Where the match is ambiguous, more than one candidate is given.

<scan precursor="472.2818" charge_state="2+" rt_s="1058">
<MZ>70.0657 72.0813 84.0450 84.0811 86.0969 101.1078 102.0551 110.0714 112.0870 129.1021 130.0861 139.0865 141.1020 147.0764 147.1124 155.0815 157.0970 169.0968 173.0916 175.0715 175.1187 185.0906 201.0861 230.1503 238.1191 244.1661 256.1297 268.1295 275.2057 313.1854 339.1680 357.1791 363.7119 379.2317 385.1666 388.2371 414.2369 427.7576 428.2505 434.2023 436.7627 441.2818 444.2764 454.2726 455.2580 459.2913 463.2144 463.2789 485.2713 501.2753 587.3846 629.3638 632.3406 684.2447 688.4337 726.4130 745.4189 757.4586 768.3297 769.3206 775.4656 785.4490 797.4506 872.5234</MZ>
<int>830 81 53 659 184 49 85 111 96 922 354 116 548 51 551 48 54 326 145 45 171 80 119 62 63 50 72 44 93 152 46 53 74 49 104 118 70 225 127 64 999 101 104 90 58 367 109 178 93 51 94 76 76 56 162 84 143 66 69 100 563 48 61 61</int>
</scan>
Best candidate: APSTKPSKK
Confidence: 99%
PTMs: none
Formula: C41H74N12O13
Monoisotopic mass: 942.5498 Da
Bond coverage: 7 of 8
Protein match: BM88 antigen (EGK_05829, A0A8J8Y4J7)
Stretches of unproven order: P6-S7
Assignments:
| m/z | ion |
|---|---|
| 70.0657 | immonium P |
| 84.0811 | immonium K-NH3 |
| 101.1078 | immonium K |
| 129.1021 | y1-H2O |
| 130.0861 | y1-NH3 |
| 141.1020 | a2 |
| 147.1124 | y1 |
| 157.0970 | internal PS-CO |
| 169.0968 | b2 |
| 185.0906 | internal PS |
| 230.1503 | y4^2+ |
| 238.1191 | b3-H2O |
| 256.1297 | b3 |
| 275.2057 | y2 |
| 313.1854 | internal KPS |
| 339.1680 | b4-H2O |
| 357.1791 | b4 |
| 379.2317 | y7-H2O^2+ |
| 388.2371 | y7^2+ |
| 414.2369 | internal PSTK |
| 427.7576 | y8-H2O^2+ |
| 428.2505 | y8-NH3^2+ |
| 436.7627 | y8^2+ |
| 441.2818 | y4-H2O |
| 459.2913 | y4 |
| 463.2789 | prec-H2O^2+ |
| 485.2713 | b5 |
| 587.3846 | y5 |
| 688.4337 | y6 |
| 757.4586 | y7-H2O |
| 775.4656 | y7 |
| 797.4506 | b8 |
| 872.5234 | y8 |

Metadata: Organisms in this study: Macaca mulatta and Rattus norvegicus. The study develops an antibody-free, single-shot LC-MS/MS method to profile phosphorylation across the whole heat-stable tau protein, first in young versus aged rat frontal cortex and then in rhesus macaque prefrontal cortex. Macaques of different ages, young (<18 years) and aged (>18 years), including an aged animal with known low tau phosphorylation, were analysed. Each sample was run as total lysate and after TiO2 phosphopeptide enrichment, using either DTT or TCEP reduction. Experimental condition: material: dorsolateral prefrontal cortex; time: 25.3 years of age; age group: aged; extract: heat-stable fraction, total lysate (unenriched). Digestion: trypsin. MS used: Q Exactive.